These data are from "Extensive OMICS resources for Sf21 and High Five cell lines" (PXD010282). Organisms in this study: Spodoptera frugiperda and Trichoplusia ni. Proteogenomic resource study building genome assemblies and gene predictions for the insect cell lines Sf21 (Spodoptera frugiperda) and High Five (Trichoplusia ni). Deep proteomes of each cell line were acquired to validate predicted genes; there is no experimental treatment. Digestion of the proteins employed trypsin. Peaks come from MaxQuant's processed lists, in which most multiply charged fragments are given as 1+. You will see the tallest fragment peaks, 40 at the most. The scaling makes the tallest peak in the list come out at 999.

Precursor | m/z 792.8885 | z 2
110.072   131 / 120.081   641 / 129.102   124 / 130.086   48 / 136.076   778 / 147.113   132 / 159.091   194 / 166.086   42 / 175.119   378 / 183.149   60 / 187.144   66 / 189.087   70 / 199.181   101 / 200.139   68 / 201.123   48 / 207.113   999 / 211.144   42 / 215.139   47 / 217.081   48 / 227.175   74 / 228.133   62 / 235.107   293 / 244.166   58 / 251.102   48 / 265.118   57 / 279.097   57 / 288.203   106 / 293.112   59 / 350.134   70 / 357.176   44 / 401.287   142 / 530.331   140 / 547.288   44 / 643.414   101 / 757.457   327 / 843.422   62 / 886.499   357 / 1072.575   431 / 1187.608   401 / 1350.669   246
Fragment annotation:
175.119,y1
288.203,y2
401.287,y3
530.331,y4
643.414,y5
757.457,y6
886.499,y7
1072.575,y8
1187.608,y9
1350.669,y10
235.107,b2
207.113,a2
199.181,int LI-28
200.139,int NL-28
227.175,int LI
228.133,int NL
251.102,int YD-28
279.097,int YD
357.176,int ENL
120.081,F immonium
136.076,Y immonium
159.091,W immonium
Top hit: SFYDWENLELIR
ID confidence: very high
Mods: none
Elemental formula: C74H105N17O22
Calculated mass: 1583.7620 Da
Precursor mass error: +0.3 ppm
Share of listed intensity explained: 83%
Cleavage: one end was not made by the enzyme
Order not fixed by the main ion series: S1-F2